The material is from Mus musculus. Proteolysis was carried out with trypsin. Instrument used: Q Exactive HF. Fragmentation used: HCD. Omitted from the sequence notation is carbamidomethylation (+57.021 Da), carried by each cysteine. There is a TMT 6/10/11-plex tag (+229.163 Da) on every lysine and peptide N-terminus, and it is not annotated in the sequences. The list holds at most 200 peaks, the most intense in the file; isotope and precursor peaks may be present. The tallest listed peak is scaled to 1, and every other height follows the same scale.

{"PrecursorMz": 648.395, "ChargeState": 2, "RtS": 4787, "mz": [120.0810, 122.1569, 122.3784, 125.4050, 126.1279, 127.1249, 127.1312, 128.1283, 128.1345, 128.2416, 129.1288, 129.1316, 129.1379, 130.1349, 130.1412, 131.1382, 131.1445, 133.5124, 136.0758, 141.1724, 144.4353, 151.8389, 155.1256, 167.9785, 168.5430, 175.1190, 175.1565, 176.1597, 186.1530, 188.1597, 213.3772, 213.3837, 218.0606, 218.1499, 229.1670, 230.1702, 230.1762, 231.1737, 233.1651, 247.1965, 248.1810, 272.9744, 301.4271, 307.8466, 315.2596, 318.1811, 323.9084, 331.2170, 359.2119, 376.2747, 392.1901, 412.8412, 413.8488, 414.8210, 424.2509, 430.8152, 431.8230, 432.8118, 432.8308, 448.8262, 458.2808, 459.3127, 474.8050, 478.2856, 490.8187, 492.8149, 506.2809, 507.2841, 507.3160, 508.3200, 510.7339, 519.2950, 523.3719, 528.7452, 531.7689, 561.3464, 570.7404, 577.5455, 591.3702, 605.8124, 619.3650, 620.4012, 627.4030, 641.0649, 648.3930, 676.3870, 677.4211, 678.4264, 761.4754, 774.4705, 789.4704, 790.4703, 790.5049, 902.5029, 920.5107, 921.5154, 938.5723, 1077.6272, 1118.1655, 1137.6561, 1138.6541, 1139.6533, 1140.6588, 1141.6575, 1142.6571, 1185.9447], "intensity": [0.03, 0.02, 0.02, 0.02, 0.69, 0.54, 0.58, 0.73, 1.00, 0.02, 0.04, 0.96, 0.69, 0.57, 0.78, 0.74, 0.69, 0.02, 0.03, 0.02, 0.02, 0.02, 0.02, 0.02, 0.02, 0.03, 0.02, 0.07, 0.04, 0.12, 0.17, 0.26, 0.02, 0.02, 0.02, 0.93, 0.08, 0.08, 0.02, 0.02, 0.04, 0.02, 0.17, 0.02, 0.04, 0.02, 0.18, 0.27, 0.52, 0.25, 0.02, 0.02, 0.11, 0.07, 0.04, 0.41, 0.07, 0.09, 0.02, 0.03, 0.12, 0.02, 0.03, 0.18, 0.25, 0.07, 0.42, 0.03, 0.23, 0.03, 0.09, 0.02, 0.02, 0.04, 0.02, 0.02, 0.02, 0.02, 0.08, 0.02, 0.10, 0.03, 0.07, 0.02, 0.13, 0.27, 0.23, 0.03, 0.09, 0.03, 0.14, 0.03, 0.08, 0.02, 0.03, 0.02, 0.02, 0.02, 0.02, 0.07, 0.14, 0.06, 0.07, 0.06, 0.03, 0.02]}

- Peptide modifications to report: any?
  No, none to report.

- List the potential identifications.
  EFIGIMK (99%)

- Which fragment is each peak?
  120.0810 -> imm. F, 126.1279 -> tag reporter, 127.1249 -> tag reporter, 127.1312 -> tag reporter, 128.1283 -> tag reporter, 128.1345 -> tag reporter, 129.1288 -> tag reporter, 129.1316 -> tag reporter, 129.1379 -> tag reporter, 130.1349 -> tag reporter, 130.1412 -> tag reporter, 131.1382 -> tag reporter, 131.1445 -> tag reporter, 230.1702 -> intact tag, 231.1737 -> intact tag iso1, 318.1811 -> internal-FIG, 331.2170 -> a1, 359.2119 -> b1, 376.2747 -> y1, 478.2856 -> a2, 506.2809 -> b2, 507.2841 -> b2 iso1, 507.3160 -> y2, 508.3200 -> y2 iso1, 591.3702 -> a3, 619.3650 -> b3, 620.4012 -> y3, 648.3930 -> precursor^2, 676.3870 -> b4, 677.4211 -> y4, 678.4264 -> y4 iso1, 761.4754 -> a5, 789.4704 -> b5, 790.4703 -> b5 iso1, 790.5049 -> y5, 902.5029 -> b6-H2O, 920.5107 -> b6, 921.5154 -> b6 iso1